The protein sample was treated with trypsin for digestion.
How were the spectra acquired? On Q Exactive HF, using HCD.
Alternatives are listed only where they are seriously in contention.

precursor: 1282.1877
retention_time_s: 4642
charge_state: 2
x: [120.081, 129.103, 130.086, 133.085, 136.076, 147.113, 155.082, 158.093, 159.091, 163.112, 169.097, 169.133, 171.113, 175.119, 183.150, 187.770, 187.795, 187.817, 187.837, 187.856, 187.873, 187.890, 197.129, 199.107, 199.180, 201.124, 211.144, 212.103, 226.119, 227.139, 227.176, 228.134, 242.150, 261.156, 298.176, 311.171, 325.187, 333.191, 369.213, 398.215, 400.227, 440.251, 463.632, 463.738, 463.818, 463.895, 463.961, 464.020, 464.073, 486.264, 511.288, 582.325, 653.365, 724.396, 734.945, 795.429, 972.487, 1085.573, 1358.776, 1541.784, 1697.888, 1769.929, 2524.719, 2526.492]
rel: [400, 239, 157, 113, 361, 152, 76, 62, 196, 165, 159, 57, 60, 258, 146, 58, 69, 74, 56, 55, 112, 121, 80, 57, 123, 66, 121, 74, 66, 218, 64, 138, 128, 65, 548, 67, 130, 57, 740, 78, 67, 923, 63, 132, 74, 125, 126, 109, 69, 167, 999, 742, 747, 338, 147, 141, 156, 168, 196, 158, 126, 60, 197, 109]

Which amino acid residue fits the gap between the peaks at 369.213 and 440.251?
Measured gap 71.038 versus residue mass 71.037: a match to alanine (A).

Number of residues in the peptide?
It contains 28 residues.

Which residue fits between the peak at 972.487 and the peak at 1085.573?
The match is leucine or isoleucine (L/I): gap 113.086, residue mass 113.084.

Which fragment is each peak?
147.113 [y1]; 261.156 [y3]; 398.215 [y4]; 972.487 [y9]; 1085.573 [y10]; 1697.888 [y17]; 227.139 [b2]; 298.176 [b3]; 369.213 [b4]; 440.251 [b5]; 511.288 [b6]; 582.325 [b7]; 653.365 [b8]; 724.396 [b9]; 795.429 [b10]; 129.103 [y1-H2O]; 130.086 [y1-NH3]; 171.113 [int(AV)]; 228.134 [int(AGV)]; 242.150 [int(LQ)]; 120.081 [imm F]

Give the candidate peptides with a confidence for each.
#1 (+42.01)-ALAAAAAAAAAGVSQAAVLGFLQEHGGK	99%

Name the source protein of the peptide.
Ankyrin repeat domain-containing protein SOWAHA (SOWAHA, Q2M3V2), residues 2 to 29.

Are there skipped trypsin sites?
Zero missed sites.

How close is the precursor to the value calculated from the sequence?
Theoretical m/z = 1282.1850, thus error = +2.1 ppm.